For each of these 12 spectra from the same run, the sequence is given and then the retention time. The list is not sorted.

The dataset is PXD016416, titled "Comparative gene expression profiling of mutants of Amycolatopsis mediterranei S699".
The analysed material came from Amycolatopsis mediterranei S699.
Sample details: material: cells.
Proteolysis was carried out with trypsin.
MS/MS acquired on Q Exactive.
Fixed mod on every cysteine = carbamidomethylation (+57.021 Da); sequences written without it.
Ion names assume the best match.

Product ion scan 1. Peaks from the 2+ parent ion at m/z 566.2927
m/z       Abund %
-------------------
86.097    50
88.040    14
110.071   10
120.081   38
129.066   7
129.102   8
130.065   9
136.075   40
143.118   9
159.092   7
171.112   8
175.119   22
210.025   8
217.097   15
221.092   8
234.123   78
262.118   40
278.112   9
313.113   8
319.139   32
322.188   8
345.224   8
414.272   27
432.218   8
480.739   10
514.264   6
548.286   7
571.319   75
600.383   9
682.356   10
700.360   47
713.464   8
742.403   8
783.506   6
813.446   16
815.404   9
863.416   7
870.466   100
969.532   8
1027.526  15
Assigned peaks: 175.119 [y(1) +R], 345.224 [y(3) +AV], 571.319 [y(5) +PE], 700.360 [y(6) +E], 813.446 [y(7) +I], 870.466 [y(8) +G], 262.118 [b(2) +NF], 319.139 [b(3) +G], 682.356 [y(6)-18], 234.123 [a(2)], 143.118 [internal-GI-28], 171.112 [internal-GI], 86.097 [imm. L/I], 120.081 [imm. F]
Call: NFGIEPEAVR, probability 99%
Likely interfering peptide: YGGLDNVPGIK, 2+, precursor 566.80. Ions: 221.092 [b(2)], 278.112 [b(3)], 414.272 [y(4)], 742.403 [y(7)], 969.532 [y(10)]
RT (min): 45.7

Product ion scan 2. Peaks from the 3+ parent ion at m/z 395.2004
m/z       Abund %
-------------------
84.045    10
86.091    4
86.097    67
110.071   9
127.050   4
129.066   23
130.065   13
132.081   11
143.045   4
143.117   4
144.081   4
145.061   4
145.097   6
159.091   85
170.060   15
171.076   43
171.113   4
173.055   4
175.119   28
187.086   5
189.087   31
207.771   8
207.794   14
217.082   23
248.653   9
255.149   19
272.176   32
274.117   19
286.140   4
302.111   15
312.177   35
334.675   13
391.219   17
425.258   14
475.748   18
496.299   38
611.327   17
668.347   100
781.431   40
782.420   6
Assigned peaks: 175.119 [y(1) +R], 312.177 [y(2) +H], 425.258 [y(3) +I], 496.299 [y(4) +A], 248.653 [y(4)(2+)], 611.327 [y(5) +D], 668.347 [y(6) +G], 334.675 [y(6)(2+)], 781.431 [y(7) +L], 391.219 [y(7)(2+)], 217.082 [b(2) +TD], 475.748 [y(8)-17(2+)], 189.087 [a(2)], 143.117 [internal-LG-28], 145.061 [internal-GD-28], 171.113 [internal-LG], 173.055 [internal-GD], 274.117 [internal-DW-28], 286.140 [internal-LGD], 302.111 [internal-DW], 86.097 [imm. L/I], 110.071 [imm. H], 159.091 [imm. W]
Call: TDWLGDAIHR, probability 99%
RT (min): 40.0

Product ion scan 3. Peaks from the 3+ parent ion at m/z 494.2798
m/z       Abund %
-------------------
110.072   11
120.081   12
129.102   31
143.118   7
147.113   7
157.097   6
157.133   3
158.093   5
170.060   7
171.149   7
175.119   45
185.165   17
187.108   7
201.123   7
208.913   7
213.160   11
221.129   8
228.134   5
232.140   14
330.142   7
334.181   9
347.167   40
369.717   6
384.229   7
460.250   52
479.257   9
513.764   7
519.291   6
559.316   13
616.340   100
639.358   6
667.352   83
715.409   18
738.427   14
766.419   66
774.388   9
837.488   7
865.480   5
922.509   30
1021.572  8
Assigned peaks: 175.119 [y(1) +R], 347.167 [y(3) +GD], 460.250 [y(4) +L], 559.316 [y(5) +V], 616.340 [y(6) +G], 715.409 [y(7) +V], 228.134 [b(3) +AGV], 667.352 [b(7)], 334.181 [b(7)(2+)], 766.419 [b(8) +V], 865.480 [b(9) +V], 922.509 [b(10) +G], 1021.572 [b(11) +V], 158.093 [y(1)-17], 330.142 [y(3)-17], 232.140 [b(5)-18(2+)], 639.358 [a(7)], 738.427 [a(8)], 837.488 [a(9)], 129.102 [internal-GV-28], 157.097 [internal-GV], 185.165 [internal-VL-28], 213.160 [internal-VL]
Call: AGVRPGEVVGVLGDR, probability 99%
RT (min): 38.5

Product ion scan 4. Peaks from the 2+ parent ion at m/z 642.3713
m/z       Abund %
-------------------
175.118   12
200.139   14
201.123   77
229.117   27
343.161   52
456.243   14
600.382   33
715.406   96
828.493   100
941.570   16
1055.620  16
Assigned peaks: 175.118 [y(1) +R], 600.382 [y(5)], 715.406 [y(6) +D], 828.493 [y(7) +L], 941.570 [y(8) +L], 1055.620 [y(9) +N], 229.117 [b(2) +DL], 343.161 [b(3) +N], 456.243 [b(4) +L], 201.123 [a(2)]
Call: DLNLLDQLLAR, probability 99%
RT (min): 57.2

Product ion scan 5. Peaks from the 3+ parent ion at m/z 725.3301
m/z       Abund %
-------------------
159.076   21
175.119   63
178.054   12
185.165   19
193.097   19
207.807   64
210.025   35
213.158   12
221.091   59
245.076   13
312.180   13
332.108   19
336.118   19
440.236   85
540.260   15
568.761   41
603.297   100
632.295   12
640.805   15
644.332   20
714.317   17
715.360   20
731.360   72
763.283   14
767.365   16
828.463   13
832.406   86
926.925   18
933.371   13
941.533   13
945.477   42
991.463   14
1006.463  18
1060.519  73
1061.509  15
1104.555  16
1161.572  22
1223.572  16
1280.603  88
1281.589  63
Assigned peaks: 175.119 [y(1) +R], 312.180 [y(2) +H], 440.236 [y(4) +GA], 603.297 [y(5) +Y], 731.360 [y(6) +Q], 832.406 [y(7) +T], 945.477 [y(8) +L], 1060.519 [y(9) +D], 1223.572 [y(10) +Y], 1280.603 [y(11) +G], 640.805 [y(11)(2+)], 926.925 [y(17)(2+)], 221.091 [b(2) +YG], 632.295 [y(11)-17(2+)], 763.283 [b(8)-18], 193.097 [a(2)], 159.076 [internal-GT], 245.076 [internal-DE], 332.108 [internal-SDE], 336.118 [internal-GYD]
Call: YGTGASDEIGYDLTQYGAHR, probability 99%
RT (min): 50.6

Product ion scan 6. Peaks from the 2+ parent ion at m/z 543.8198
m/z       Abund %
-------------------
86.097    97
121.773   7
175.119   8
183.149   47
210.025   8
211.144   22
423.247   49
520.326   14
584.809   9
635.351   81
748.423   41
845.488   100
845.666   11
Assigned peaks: 175.119 [y(1) +R], 520.326 [y(4) +VVF], 635.351 [y(5) +D], 845.488 [y(7) +PL], 423.247 [y(7)(2+)], 183.149 [internal-LP-28], 211.144 [internal-LP], 86.097 [imm. L/I]
Call: AGLPLDVVFR, probability 99%
RT (min): 50.8

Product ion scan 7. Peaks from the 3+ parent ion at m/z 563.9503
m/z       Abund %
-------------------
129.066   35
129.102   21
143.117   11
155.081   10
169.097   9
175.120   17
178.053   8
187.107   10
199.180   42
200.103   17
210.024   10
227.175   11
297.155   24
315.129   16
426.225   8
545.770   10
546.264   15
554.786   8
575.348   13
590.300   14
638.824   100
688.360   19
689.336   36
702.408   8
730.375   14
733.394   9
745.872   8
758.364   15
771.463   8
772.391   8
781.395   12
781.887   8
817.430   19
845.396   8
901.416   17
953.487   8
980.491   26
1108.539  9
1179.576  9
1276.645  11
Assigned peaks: 175.120 [y(1) +R], 689.336 [y(6)], 817.430 [y(7) +K], 980.491 [y(8) +Y], 1108.539 [y(9) +Q], 554.786 [y(9)(2+)], 1179.576 [y(10) +A], 590.300 [y(10)(2+)], 1276.645 [y(11) +P], 638.824 [y(11)(2+)], 688.360 [y(12)(2+) +V], 745.872 [y(13)(2+) +D], 781.395 [y(14)(2+) +A], 129.066 [b(2) +GA], 200.103 [b(3) +A], 315.129 [b(4) +D], 758.364 [b(15)(2+)], 545.770 [y(9)-18(2+)], 546.264 [y(9)-17(2+)], 772.391 [y(14)-18(2+)], 169.097 [internal-PA], 297.155 [internal-PAQ]
Call: GAADVPAQYKGEAWAR, probability 99%
RT (min): 42.0

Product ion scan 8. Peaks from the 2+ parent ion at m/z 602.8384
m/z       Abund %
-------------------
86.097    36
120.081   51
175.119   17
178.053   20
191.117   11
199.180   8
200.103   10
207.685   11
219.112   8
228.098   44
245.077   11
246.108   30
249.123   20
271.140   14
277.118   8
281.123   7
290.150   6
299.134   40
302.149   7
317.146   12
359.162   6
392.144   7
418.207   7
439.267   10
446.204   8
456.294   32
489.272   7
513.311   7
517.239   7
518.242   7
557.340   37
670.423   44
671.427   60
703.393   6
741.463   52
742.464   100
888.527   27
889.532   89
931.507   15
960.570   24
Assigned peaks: 175.119 [y(1) +R], 456.294 [y(4) +PAL], 557.340 [y(5) +T], 670.423 [y(6) +L], 741.463 [y(7) +A], 888.527 [y(8) +F], 246.108 [b(3) +SGT], 317.146 [b(4) +A], 439.267 [y(4)-17], 228.098 [b(3)-18], 299.134 [b(4)-18], 446.204 [b(5)-18], 517.239 [b(6)-18], 191.117 [internal-AF-28], 219.112 [internal-AF], 290.150 [internal-AFA], 86.097 [imm. L/I], 120.081 [imm. F]
Call: SGTAFALTPALR, probability 99%
RT (min): 43.1

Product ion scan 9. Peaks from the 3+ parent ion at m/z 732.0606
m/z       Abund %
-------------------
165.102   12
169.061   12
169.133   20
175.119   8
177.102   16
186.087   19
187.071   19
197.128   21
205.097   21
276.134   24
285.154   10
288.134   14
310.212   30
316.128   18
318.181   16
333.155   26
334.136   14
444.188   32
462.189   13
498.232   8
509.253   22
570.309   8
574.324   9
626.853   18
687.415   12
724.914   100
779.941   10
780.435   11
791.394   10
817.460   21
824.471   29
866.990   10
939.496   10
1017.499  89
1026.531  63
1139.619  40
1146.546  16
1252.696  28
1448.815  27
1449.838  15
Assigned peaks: 175.119 [y(1) +R], 574.324 [y(5)], 687.415 [y(6) +L], 824.471 [y(7) +H], 939.496 [y(8) +D], 1026.531 [y(9) +S], 1139.619 [y(10) +I], 570.309 [y(10)(2+)], 1252.696 [y(11) +L], 626.853 [y(11)(2+)], 1448.815 [y(13) +PV], 724.914 [y(13)(2+)], 817.460 [y(15)(2+) +GQ], 866.990 [y(16)(2+) +V], 187.071 [b(2) +EG], 334.136 [b(3) +F], 165.102 [y(3)-18(2+)], 779.941 [y(14)-18(2+)], 780.435 [y(14)-17(2+)], 169.061 [b(2)-18], 316.128 [b(3)-18], 444.188 [b(4)-18], 169.133 [internal-PV-28], 177.102 [internal-GF-28], 186.087 [internal-GQ], 197.128 [internal-PV], 205.097 [internal-GF], 276.134 [internal-FQ], 285.154 [internal-QVG], 310.212 [internal-PVL], 333.155 [internal-GFQ]
Call: EGFQVGQPVLISDHLNLTAR, probability 99%
RT (min): 49.0

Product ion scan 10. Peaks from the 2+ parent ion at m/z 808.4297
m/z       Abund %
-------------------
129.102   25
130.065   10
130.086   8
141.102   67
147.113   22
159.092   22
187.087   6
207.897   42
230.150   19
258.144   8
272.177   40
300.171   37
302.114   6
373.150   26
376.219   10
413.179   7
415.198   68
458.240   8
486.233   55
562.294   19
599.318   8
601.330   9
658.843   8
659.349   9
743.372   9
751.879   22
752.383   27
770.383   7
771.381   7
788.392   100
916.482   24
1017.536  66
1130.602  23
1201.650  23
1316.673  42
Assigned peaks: 147.113 [y(1) +K], 376.219 [y(3) +TQ], 562.294 [y(4) +W], 788.392 [y(6) +PE], 916.482 [y(7) +K], 1017.536 [y(8) +T], 1130.602 [y(9) +I], 1201.650 [y(10) +A], 601.330 [y(10)(2+)], 1316.673 [y(11) +D], 658.843 [y(11)(2+)], 751.879 [y(12)(2+) +W], 300.171 [b(2) +IW], 415.198 [b(3) +D], 486.233 [b(4) +A], 599.318 [b(5) +I], 129.102 [y(1)-18], 130.086 [y(1)-17], 258.144 [y(2)-17], 770.383 [y(6)-18], 743.372 [y(12)-17(2+)], 272.177 [a(2)], 458.240 [a(4)], 230.150 [internal-TK], 302.114 [internal-WD], 373.150 [internal-WDA], 413.179 [internal-PEW], 159.092 [imm. W], 659.349 [y(11)(2+) 13C], 752.383 [y(12)(2+) 13C]
Call: IWDAITKPEWTQK, probability 99%
RT (min): 42.4

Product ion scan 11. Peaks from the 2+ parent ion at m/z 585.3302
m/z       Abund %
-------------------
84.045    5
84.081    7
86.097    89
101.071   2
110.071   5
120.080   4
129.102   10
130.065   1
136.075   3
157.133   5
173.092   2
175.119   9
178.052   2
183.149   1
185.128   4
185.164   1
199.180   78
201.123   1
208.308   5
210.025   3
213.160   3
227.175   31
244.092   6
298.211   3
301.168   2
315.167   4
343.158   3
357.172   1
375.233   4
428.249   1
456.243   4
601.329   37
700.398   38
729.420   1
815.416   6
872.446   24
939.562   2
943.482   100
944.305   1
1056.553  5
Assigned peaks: 175.119 [y(1) +R], 375.233 [y(3) +SL], 601.329 [y(5) +PE], 301.168 [y(5)(2+)], 700.398 [y(6) +V], 815.416 [y(7) +D], 872.446 [y(8) +G], 943.482 [y(9) +A], 227.175 [b(2) +II], 298.211 [b(3) +A], 199.180 [a(2)], 157.133 [internal-IA-28], 185.128 [internal-IA], 201.123 [internal-SL], 244.092 [internal-AGD], 343.158 [internal-AGDV], 84.045 [imm. E-18], 86.097 [imm. L/I]
Call: IIAGDVPESLR, probability 99%
RT (min): 38.3

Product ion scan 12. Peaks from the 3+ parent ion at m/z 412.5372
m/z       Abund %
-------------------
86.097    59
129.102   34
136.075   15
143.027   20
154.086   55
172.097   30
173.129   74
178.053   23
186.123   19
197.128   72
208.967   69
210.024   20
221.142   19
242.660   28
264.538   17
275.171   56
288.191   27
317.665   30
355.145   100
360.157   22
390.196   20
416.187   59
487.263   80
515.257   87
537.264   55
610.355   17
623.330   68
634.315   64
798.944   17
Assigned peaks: 275.171 [y(3) +AGK], 390.196 [y(4) +D], 537.264 [y(5) +F], 634.315 [y(6) +P], 317.665 [y(6)(2+)], 416.187 [b(4)], 515.257 [b(5) +V], 129.102 [y(1)-18], 186.123 [y(2)-18], 487.263 [a(5)]
Call: RDGSVSPFDAGK, probability 99%
RT (min): 28.9